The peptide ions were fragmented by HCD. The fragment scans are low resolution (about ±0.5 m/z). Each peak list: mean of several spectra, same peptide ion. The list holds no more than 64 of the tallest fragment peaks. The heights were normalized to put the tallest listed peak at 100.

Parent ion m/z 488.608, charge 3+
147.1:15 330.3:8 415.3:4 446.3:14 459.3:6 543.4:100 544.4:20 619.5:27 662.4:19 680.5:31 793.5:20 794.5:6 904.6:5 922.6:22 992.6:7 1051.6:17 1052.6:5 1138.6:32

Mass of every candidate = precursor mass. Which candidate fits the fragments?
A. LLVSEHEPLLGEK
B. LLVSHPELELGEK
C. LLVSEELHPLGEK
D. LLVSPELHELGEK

Choice C (LLVSEELHPLGEK).

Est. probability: 99%
Peak labels: y1 147.1, y4 446.3, y5 543.4, y6 680.5, y7 793.5, y8 922.6, y9 1051.6, y10 1138.6, y11^2+ 619.5, y6-H2O 662.4, y8-H2O 904.6, y5 13C 544.4, y7 13C 794.5, y9 13C 1052.6